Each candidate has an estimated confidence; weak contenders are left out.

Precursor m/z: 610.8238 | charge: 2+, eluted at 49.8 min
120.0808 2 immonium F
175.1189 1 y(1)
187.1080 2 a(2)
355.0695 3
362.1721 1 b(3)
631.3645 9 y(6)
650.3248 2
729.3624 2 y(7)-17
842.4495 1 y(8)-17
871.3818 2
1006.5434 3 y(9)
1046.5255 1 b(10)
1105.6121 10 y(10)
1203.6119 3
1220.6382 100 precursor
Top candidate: DVFIDSGGVRR
Assignment confidence: very strong, 99%
Mods: none
Chemical formula: C52H85N17O17
Error: +1.7 ppm
Intensity explained: 93%
Protein: Queuosine 5'-phosphate N-glycosylase/hydrolase (QNG1, Q5T6V5)
Residues: 20-30

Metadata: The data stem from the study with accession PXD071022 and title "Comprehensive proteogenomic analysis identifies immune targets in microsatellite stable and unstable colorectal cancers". The material is from Homo sapiens. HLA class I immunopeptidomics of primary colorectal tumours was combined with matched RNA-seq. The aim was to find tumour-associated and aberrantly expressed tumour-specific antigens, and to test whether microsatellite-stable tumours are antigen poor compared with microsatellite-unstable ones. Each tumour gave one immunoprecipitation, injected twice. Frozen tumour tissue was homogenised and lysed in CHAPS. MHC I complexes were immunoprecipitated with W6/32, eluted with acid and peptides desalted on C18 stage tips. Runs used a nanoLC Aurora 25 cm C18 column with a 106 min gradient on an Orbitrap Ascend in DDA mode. Conditions of this sample: material: primary tumor tissue (colon); clinical group: colorectal adenocarcinoma; extract: HLA class I peptides (W6/32 immunoprecipitation). No protease step here; the peptides were measured undigested. Mass spectrometer used: Orbitrap Ascend.